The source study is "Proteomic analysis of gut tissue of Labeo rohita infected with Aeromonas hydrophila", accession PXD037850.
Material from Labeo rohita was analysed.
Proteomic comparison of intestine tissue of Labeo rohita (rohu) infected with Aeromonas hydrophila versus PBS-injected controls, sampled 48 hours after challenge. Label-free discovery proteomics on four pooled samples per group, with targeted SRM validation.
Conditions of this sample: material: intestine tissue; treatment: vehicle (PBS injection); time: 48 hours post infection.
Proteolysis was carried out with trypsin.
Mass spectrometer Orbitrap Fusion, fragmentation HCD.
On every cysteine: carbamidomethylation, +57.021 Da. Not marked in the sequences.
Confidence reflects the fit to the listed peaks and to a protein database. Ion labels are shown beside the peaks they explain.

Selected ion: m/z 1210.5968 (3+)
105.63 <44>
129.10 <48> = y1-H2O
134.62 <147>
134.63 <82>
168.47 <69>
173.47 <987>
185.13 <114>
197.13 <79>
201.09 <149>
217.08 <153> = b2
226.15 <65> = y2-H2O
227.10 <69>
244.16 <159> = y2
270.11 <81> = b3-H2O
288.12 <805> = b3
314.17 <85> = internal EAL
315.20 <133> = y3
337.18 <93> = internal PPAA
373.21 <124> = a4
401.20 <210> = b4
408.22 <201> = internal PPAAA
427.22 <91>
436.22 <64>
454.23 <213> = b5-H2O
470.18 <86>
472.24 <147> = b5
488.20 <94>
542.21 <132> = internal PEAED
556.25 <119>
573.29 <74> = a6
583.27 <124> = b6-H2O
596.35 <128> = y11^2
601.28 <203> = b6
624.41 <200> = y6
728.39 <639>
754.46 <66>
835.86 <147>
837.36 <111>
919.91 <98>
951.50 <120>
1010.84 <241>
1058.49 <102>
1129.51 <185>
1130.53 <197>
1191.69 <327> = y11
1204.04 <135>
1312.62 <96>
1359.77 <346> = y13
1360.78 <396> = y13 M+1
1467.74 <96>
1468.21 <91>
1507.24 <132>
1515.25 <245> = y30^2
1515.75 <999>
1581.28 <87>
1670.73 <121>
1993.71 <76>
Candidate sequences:
#1 SEALAEPPAAAPEEHASAPEAEDPAPVLEEPVLAPK, high
PTMs: none; Formula: C160H249N39O57; Monoisotopic mass: 3628.7785 Da; Mass error: -2.7 ppm; Share of listed intensity explained: 44%; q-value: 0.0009; Taxon: Labeo rohita; Precursor neutral mass: 3628.769 Da; Residues whose order the peaks leave open: S1-E2, P7-D23, P24-A25, P26-E30, P31-L33, P35-K36